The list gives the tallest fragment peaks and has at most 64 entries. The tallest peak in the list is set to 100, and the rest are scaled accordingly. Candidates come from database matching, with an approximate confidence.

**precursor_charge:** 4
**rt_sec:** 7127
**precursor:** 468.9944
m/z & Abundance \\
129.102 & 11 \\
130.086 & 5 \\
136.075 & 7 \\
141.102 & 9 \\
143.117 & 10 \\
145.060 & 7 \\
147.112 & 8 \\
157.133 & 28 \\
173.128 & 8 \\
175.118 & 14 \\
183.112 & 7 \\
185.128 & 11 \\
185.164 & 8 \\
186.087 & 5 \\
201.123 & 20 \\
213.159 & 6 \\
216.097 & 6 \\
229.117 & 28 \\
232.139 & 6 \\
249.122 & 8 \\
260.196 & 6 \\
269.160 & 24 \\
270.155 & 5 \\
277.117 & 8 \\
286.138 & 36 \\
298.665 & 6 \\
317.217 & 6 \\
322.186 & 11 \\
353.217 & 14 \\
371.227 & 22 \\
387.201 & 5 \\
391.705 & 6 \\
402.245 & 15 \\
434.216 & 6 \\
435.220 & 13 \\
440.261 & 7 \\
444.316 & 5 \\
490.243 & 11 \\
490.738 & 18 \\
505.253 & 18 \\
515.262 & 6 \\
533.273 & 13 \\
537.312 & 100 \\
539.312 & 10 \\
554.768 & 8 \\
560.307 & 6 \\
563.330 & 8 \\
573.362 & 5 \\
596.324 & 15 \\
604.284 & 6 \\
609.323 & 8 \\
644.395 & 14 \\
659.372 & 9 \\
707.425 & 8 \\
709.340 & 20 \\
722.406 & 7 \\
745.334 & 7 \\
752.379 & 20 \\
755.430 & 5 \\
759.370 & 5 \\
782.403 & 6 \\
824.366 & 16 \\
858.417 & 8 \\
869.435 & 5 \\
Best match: AIHLQQGQQSWGHGLGR
Confidence: 0.99
PTMs: none | Calculated mass: 1871.9503 Da | Explained intensity: 24% | Backbone bonds with an ion: 10 of 16 | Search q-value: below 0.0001
Assigned peaks: 175.118 y(1); 232.139 y(2); 402.245 y(4); 270.155 y(5)++; 596.324 y(6); 298.665 y(6)++; 782.403 y(7); 391.705 y(7)++; 869.435 y(8); 435.220 y(8)++; 185.128 b(2); 322.186 b(3); 563.330 b(5); 490.243 y(9)-H2O++; 490.738 y(9)-NH3++; 554.768 y(10)-NH3++; 157.133 a(2)

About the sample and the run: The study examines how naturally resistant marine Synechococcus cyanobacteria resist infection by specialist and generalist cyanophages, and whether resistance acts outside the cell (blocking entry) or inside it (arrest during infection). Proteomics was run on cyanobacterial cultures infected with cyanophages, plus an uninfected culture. Experimental condition: organism: Synechococcus; treatment: cyanophage infection. Digestion enzyme: trypsin. The instrument in this experiment was Q Exactive; ions were fragmented by HCD.